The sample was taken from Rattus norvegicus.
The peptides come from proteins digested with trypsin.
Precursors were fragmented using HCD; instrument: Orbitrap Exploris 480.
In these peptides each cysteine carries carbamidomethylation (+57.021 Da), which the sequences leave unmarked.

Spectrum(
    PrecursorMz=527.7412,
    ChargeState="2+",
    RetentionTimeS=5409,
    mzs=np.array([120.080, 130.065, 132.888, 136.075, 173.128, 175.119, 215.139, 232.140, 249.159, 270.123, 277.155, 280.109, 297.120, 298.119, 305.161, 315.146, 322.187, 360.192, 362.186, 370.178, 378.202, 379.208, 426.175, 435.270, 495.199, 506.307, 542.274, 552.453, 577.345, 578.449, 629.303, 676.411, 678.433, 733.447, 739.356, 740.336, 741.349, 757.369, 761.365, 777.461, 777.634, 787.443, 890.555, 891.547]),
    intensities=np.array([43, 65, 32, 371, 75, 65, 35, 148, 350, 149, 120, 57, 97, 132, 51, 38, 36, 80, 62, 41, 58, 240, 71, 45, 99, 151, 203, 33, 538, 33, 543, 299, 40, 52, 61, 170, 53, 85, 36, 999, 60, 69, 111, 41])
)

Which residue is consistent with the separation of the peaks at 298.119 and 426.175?
Taking the difference yields 128.056, in agreement with glutamine (Q), residue mass 128.059.

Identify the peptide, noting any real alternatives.
1. (pyro)-QWQSYFGR (confidence 99%)

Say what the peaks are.
m/z 629.303: y(5)+
m/z 136.075: imm. Y
m/z 379.208: y(3)+
m/z 542.274: y(4)+
m/z 740.336: y(6)-NH3+
m/z 270.123: a(2)+
m/z 232.140: y(2)+
m/z 298.119: b(2)+
m/z 495.199: b(4)-H2O+
m/z 757.369: y(6)+
m/z 426.175: b(3)+
m/z 175.119: y(1)+
m/z 362.186: y(3)-NH3+
m/z 739.356: y(6)-H2O+
m/z 280.109: b(2)-H2O+
m/z 120.080: imm. F
m/z 370.178: y(6)-H2O++
m/z 315.146: int(WQ)
Further peaks fit a co-eluting peptide: YLTVAAIFR [z=2] - b(2)+ 277.155, y(2)+ 322.187, b(3)+ 378.202, y(3)+ 435.270, y(4)+ 506.307, y(5)+ 577.345, y(6)+ 676.411, y(7)+ 777.461